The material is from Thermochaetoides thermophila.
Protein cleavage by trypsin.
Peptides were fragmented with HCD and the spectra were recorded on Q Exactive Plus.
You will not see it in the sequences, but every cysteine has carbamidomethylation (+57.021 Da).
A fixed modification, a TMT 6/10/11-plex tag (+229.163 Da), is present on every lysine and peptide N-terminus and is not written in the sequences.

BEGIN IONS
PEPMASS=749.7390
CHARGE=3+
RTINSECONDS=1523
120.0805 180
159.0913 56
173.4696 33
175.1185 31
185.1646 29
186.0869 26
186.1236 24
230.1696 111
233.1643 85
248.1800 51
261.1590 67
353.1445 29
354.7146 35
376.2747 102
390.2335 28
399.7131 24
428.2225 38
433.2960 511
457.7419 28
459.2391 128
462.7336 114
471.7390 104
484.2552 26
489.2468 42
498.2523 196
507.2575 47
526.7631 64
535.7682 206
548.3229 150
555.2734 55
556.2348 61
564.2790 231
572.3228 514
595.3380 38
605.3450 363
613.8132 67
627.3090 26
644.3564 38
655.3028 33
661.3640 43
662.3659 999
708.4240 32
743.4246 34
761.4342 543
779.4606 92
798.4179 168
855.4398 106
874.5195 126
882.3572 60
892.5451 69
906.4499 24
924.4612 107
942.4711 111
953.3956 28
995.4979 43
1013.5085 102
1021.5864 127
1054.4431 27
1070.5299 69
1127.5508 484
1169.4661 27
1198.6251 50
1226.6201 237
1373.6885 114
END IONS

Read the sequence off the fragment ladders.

A precursor at m/z 749.7390 with charge 3+ means a neutral mass of 2246.195 Da.

The y ions, taken from the C-terminus, build up from water plus a proton (19.018):
y1 376.2747: +357.2569 = K(+229.16)
y2 433.2960: +57.0213 = G
y3 548.3229: +115.0269 = possibly D
y4 605.3450: +57.0221 = G
y5 662.3659: +57.0209 = G
y6 761.4342: +99.0683 = V
y7 874.5195: +113.0853 = L/I
y8 1021.5864: +147.0669 = F
Step from the last y ion to MH+: 1225.62 = an open gap

b ions, from the N-terminus, starting at a proton (1.007):
b2 459.2391: +458.2318 = perhaps D + N, after taking off the terminal +229.16 (order unknown)
b3 572.3228: +113.0837 = L/I
b5 798.4179: +226.0951 = perhaps E + P (order unknown)
b6 855.4398: +57.0219 = G
b7 942.4711: +87.0313 = S
b8 1013.5085: +71.0374 = A
b9 1070.5299: +57.0214 = G
b10 1127.5508: +57.0209 = G
b11 1226.6201: +99.0693 = V
b12 1373.6885: +147.0684 = F

These steps get as far as [458.2318 Da]L[226.0951 Da]GSAGGVFLVGG[115.0269 Da]GK, leaving the gaps open. Any L could be I.

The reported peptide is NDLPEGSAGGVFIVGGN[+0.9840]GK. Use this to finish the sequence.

458.2318: [+229.1629]-ND, 458.233 by calculation
226.0951: PE, 226.095 by calculation
115.0269: N[+0.9840], 115.027 by calculation
The peptide's calculated mass is 2246.195 Da.

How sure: near certain
Peak identities: 120.0805 immonium F, 186.0869 int(AGG), 230.1696 cleaved tag, 233.1643 int(FI-CO), 261.1590 int(FI), 376.2747 y_1, 433.2960 y_2, 459.2391 b_2, 548.3229 y_3, 572.3228 b_3, 605.3450 y_4, 662.3659 y_5, 761.4342 y_6, 798.4179 b_5, 855.4398 b_6, 874.5195 y_7, 924.4612 b_7-H2O, 942.4711 b_7, 995.4979 b_8-H2O, 1013.5085 b_8, 1021.5864 y_8, 1070.5299 b_9, 1127.5508 b_10, 1198.6251 a_11, 1226.6201 b_11, 1373.6885 b_12